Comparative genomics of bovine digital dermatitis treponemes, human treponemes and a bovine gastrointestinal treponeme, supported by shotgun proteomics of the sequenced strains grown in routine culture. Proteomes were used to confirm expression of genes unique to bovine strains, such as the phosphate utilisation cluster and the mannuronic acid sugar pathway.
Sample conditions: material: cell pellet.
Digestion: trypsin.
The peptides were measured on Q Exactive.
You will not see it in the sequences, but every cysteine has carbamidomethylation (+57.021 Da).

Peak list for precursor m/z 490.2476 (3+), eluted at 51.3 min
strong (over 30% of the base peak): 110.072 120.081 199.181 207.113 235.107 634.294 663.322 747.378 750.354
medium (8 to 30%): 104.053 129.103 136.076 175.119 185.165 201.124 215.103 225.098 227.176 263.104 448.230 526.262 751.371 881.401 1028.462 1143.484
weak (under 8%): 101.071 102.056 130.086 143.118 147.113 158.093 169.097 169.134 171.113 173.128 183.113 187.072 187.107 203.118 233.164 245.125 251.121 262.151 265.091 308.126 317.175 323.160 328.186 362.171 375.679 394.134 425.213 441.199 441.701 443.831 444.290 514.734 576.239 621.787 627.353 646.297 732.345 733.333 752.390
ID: IIVDFMSHTYSR
ID confidence: 0.99
Mods: none | Formula: C66H101N17O19S | Error: +2.0 ppm | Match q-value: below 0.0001 | Source protein: UDP-N-acetylmuramate--L-alanine ligase (murC, A0AAE6M749) | Neutral mass: 1467.721 Da | Order not fixed by the main ion series: none
Annotated peaks:
175.12,y1
262.15,y2
425.21,y3
526.26,y4
663.32,y5
750.35,y6
375.68,y6 2+
881.40,y7
441.20,y7 2+
1028.46,y8
514.73,y8 2+
1143.48,y9
621.79,y10 2+
227.18,b2
158.09,y1-NH3
245.13,y2-NH3
646.30,y5-NH3
323.16,y5-H2O 2+
732.35,y6-H2O
733.33,y6-NH3
199.18,a2
187.11,int(VD-CO)
215.10,int(VD)
225.10,int(SH)
235.11,int(DF-CO)
263.10,int(DF)
328.19,int(IVD)
362.17,int(VDF)
104.05,imm M
110.07,imm H
120.08,imm F
136.08,imm Y